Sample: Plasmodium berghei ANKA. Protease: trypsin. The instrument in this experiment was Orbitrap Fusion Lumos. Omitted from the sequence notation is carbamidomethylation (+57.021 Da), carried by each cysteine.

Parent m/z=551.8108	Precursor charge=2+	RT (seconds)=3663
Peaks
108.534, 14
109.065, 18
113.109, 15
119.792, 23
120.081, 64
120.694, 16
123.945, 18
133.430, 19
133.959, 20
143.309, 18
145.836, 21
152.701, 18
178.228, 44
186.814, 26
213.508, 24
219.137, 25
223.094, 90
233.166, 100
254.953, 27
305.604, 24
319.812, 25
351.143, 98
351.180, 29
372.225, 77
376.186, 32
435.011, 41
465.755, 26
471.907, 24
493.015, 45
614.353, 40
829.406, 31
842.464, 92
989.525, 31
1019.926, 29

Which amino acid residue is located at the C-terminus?
That is lysine (K).

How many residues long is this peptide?
9 amino acid residues.

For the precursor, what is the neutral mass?
1101.607 Da, from (m/z − 1.00728) × 2.

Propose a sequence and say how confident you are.
LFDIIEPQK
How sure: 0.99

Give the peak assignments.
120.081 -> F immonium, 233.166 -> a2, 372.225 -> y3, 376.186 -> b3, 614.353 -> y5, 842.464 -> y7, 989.525 -> y8

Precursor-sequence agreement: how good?
Expected m/z 551.8108; deviation 0.0 ppm.

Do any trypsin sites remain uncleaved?
No site was missed.

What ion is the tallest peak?
Peak m/z 233.166 -> a2: the first 2 residues (LF), charge 1+, minus CO.

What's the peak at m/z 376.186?
The signal at m/z 376.186 is annotated b3: the first 3 residues (LFD), charge 1+.